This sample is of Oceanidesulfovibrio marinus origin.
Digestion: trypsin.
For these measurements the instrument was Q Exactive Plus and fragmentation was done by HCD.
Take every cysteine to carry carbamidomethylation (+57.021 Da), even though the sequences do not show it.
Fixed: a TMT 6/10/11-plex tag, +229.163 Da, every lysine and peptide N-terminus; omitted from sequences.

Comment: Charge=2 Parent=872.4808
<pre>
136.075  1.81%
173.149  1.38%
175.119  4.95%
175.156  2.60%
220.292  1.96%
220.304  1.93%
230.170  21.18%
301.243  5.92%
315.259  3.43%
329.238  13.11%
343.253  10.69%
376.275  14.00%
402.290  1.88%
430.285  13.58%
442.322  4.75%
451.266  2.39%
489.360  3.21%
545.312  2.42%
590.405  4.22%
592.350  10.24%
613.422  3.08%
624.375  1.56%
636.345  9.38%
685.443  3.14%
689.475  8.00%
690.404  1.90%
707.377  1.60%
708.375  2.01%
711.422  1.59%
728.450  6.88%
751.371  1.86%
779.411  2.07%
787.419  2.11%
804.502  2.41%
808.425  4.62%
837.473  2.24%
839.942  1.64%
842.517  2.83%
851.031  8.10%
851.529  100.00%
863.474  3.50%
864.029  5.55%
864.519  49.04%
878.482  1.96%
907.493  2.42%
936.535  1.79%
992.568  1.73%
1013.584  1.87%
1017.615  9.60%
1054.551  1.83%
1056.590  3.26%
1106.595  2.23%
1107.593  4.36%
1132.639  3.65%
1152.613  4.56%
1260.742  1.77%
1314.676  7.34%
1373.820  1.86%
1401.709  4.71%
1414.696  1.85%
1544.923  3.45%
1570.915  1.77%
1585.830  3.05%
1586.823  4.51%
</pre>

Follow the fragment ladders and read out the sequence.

Since the precursor at m/z 872.4808 has charge 2+, its neutral mass is 1742.947 Da.

With water plus a proton (19.018) as the starting point, the y ladder from the C-terminus reads:
y1 376.275: +357.257 = K(+229.16)
y3 592.350: +216.075 = a gap that may be D + T, or E + S (this step gives no order)
y4 707.377: +115.027 = D
y5 808.425: +101.048 = T
y6 907.493: +99.068 = V
y7 1054.551: +147.058 = F
y9 1314.676: +260.125 = a gap that may be L/I + M(+15.99), or P + Y (this step gives no order)
y10 1401.709: +87.033 = S
Final y -> MH+: 342.25 = L/I with the terminal +229.16

The b ladder begins at 1.007 (a proton) and is read from the N-terminus:
b1 343.253: +342.246 = L/I with the terminal +229.16
b2 430.285: +87.032 = S
b4 690.404: +260.119 = a gap that may be L/I + M(+15.99), or P + Y (this step gives no order)
b5 837.473: +147.069 = F
b6 936.535: +99.062 = V
b8 1152.613: +216.078 = a gap that may be D + T, or E + S (this step gives no order)
Delta (MH+ - H2O - last b): 573.33 = a gap of unknown composition

Result: LS<gap 260.119>FVTD<gap 216.075>K, incomplete where a mass is shown. I and L are not distinguished.

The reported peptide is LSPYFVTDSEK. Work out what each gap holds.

PY weighs 260.116, for the gap of 260.119.
SE weighs 216.075, for the gap of 216.075.
The peptide's calculated mass is 1742.950 Da.

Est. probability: 0.99
What each peak is:
  136.08 imm. Y
  230.17 tag ion
  315.26 a1
  343.25 b1
  376.28 y1
  402.29 a2
  430.29 b2
  592.35 y3
  690.40 b4
  707.38 y4
  808.43 y5
  837.47 b5
  863.47 parent-H2O^2
  907.49 y6
  936.54 b6
  1054.55 y7
  1152.61 b8
  1314.68 y9
  1401.71 y10